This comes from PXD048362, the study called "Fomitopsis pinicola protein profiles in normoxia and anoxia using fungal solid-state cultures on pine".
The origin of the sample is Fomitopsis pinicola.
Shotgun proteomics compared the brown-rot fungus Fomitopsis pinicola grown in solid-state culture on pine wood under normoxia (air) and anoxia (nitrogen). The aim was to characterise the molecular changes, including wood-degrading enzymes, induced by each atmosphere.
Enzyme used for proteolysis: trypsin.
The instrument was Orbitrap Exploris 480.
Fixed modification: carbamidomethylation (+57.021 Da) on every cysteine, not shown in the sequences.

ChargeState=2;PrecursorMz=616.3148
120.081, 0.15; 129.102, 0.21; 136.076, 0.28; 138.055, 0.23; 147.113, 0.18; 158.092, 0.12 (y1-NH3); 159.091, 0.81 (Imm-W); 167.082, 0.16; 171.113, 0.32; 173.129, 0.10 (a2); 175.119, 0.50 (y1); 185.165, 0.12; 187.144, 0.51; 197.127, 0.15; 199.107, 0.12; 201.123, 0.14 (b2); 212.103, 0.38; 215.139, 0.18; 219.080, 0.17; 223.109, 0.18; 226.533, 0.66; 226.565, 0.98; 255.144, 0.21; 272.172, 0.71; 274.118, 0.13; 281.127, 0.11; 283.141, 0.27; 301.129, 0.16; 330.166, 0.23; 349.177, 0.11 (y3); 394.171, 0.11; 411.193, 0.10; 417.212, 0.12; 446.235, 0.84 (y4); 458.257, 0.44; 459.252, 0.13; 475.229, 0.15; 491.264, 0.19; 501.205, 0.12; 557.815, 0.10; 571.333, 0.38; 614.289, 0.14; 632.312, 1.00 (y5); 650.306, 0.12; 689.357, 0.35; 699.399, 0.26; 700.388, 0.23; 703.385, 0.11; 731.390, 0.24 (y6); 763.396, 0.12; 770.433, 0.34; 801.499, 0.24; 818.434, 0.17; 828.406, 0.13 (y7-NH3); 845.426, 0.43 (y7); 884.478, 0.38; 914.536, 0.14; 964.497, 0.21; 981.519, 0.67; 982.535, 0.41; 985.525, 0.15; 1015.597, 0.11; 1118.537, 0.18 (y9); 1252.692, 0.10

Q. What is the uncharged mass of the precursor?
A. From (m/z − 1.00728) × 2 we get 1230.615 Da.

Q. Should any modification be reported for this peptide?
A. None to report.

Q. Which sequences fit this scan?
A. LSWNVWPSSR (99%)
Probably co-isolated: IGGTTYGLTPNAQIWPR/3 at m/z 615.66, with 171.113 (b2); 272.172 (y2); 571.333 (y4); 763.396 (b8); 770.433 (y6); 884.478 (y7); 981.519 (y8)